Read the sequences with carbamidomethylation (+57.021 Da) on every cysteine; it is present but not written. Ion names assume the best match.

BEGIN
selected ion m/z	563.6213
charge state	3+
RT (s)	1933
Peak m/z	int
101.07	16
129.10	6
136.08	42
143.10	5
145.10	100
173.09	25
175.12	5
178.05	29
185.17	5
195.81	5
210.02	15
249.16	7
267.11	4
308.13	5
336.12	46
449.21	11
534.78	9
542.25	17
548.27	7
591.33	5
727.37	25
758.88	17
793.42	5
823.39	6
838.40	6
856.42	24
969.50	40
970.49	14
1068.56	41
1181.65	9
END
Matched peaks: 542.25 -> y4, 727.37 -> y6, 856.42 -> y7, 969.50 -> y8, 1068.56 -> y9, 534.78 -> y9^2, 1181.65 -> y10, 591.33 -> y10^2, 758.88 -> y13^2, 173.09 -> b2, 129.10 -> y1-18, 838.40 -> y7-18, 145.10 -> a2, 267.11 -> internal-HE, 336.12 -> internal-DGY, 136.08 -> Imm-Y
What it could be: {"TADGYIVIEGKHEEK": "very strong"}
Chemical formula: C74H117N19O26; Order taken from the database: T1-A2, D3-Y5, G10-K11, H12-K15

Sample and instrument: Proteolysis: trypsin. MS instrument: Q Exactive | fragmentation: HCD.